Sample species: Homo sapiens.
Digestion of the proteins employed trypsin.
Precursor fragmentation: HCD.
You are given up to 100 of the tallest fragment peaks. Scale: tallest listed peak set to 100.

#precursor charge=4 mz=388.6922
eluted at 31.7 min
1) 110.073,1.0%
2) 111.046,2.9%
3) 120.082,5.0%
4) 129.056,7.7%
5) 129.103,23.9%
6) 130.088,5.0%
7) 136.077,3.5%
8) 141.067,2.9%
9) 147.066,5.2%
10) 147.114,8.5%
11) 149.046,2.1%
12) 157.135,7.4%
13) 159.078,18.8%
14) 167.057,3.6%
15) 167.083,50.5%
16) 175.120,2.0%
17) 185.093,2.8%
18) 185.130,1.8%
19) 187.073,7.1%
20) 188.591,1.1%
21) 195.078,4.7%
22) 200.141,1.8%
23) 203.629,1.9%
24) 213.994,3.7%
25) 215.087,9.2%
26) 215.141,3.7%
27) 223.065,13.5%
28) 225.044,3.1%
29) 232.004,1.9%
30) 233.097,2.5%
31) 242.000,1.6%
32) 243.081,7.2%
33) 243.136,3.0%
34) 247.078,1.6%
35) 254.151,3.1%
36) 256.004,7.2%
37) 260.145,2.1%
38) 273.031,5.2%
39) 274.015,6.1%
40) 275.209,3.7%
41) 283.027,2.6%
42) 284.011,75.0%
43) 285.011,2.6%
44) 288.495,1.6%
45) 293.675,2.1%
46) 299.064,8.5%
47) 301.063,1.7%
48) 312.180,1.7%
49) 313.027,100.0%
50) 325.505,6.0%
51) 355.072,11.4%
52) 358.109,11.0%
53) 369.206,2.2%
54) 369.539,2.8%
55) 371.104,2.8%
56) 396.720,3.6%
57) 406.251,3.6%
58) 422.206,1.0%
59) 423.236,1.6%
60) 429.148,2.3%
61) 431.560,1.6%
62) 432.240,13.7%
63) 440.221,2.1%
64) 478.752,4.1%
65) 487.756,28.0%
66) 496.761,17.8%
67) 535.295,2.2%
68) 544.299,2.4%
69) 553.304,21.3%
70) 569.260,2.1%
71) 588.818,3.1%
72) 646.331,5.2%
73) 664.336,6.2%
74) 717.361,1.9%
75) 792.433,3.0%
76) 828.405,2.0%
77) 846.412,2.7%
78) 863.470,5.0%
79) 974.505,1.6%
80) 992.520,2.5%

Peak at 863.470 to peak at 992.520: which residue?
The gap equals 129.050 and corresponds to glutamine (Q) with deamidation, which has a residue mass of 129.043.

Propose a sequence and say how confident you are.
1) EMDAIQ[Deamidated]AKEEMKK (99%)

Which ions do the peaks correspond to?
487.756: y8-H2O++
129.103: y1-H2O
553.304: y9++
496.761: y8++
432.240: y7++
358.109: b3-H2O
147.114: y1
243.081: b2-H2O
664.336: y5
646.331: y11++
863.470: y7
130.088: y1-NH3
275.209: y2
396.720: y6++
406.251: y3
588.818: y10++
792.433: y6
369.539: y9+++ isotope
233.097: a2
992.520: y8
544.299: y9-H2O++
429.148: b4-H2O
535.295: y4
369.206: y9+++
203.629: y3++
974.505: y8-H2O
423.236: y7-H2O++
288.495: y7+++

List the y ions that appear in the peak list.
y1, y2, y3, y4, y5, y6, y7, y8, y9, y10 and y11.

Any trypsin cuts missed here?
2, namely after K8 and K12.

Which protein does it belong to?
Calreticulin-3 (CALR3, Q96L12), residues 342 to 354.